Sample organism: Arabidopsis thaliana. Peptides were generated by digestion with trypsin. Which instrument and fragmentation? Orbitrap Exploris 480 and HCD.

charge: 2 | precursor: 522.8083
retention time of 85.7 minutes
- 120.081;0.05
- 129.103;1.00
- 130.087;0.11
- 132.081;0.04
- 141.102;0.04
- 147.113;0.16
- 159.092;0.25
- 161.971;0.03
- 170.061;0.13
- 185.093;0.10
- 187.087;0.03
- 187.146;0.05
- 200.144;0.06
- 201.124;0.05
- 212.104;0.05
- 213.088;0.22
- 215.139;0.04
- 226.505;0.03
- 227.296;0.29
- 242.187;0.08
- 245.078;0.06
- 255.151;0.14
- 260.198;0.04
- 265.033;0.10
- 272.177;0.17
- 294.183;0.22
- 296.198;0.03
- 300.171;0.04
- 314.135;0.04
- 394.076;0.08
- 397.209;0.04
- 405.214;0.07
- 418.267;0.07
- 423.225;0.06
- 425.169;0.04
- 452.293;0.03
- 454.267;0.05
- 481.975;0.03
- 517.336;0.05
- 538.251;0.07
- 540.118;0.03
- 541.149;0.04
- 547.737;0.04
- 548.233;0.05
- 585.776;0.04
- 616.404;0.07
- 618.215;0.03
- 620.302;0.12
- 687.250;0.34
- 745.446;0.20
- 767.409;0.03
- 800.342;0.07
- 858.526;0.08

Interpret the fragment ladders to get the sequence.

With m/z 522.8083 and charge 2+, the precursor has a neutral mass of 1043.602 Da.

y ions read from the C-terminal end; the starting point is water plus a proton (19.018):
y1 147.113: +128.095 = K
y2 260.198: +113.085 = L/I
y4 418.267: +158.069 = a gap that could be A + S, or G + T
y5 517.336: +99.069 = V
y6 616.404: +99.068 = V
y7 745.446: +129.042 = E
y8 858.526: +113.080 = L/I
Final y -> MH+: 186.08 = W

What the steps support is WLEVV<gap 158.069>LK; they leave the rest open. Leu and Ile weigh the same, so both are written L.

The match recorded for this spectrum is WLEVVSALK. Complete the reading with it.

- SA: calculated 158.069, observed 158.069
Its calculated mass is 1043.602 Da, and the precursor gives 1043.602.

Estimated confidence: 0.99
Peak assignments: y(1)-H2O+ = 129.103, y(1)-NH3+ = 130.087, y(1)+ = 147.113, imm(W) = 159.092, y(4)-NH3++ = 201.124, y(2)-H2O+ = 242.187, y(2)+ = 260.198, a(2)+ = 272.177, b(2)+ = 300.171, y(4)+ = 418.267, y(5)+ = 517.336, y(6)+ = 616.404, y(7)+ = 745.446, b(7)-H2O+ = 767.409, y(8)+ = 858.526